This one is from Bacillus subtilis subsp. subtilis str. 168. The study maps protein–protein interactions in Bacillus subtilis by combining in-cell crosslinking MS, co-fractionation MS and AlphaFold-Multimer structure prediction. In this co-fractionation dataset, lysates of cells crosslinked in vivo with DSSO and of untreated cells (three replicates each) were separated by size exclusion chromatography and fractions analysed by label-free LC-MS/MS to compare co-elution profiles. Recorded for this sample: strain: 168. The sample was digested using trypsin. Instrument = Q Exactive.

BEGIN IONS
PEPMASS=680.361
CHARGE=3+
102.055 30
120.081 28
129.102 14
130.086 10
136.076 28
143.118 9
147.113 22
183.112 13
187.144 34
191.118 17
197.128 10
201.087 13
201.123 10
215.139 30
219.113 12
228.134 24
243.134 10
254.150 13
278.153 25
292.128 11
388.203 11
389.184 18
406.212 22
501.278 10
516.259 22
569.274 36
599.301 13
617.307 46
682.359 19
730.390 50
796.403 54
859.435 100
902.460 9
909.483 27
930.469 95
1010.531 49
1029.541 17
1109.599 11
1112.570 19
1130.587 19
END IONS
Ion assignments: {"102.06": "imm. E", "129.10": "y1-H2O", "130.09": "y1-NH3", "136.08": "imm. Y", "147.11": "y1", "187.14": "internal-TI-CO", "197.13": "internal-TI-H2O", "201.09": "internal-EA", "201.12": "b3^2+", "215.14": "internal-TI", "228.13": "internal-LN", "243.13": "internal-IE", "278.15": "y2", "292.13": "internal-YQ", "388.20": "y3-H2O", "389.18": "y3-NH3", "406.21": "y3", "516.26": "b4", "569.27": "y4", "599.30": "b5-H2O", "617.31": "b5", "682.36": "y5", "730.39": "b6", "796.40": "y6", "859.44": "b7", "909.48": "y7", "930.47": "b8", "1010.53": "y8", "1029.54": "b9", "1109.60": "y9", "1112.57": "b10-H2O", "1130.59": "b10"}
Proposed sequence: RLMDTIEAVTLNLYQMK 99%
Formula: C89H151N23O27S2; Monoisotopic mass: 2038.0591 Da; Share of listed intensity explained: 89%; Backbone bonds with an ion: 14 of 16; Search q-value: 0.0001; Protein: Putative enoyl-CoA hydratase/isomerase YhaR (yhaR, O07533); Position in protein: 78-94; Organism: Bacillus subtilis; Measured neutral mass: 2038.061 Da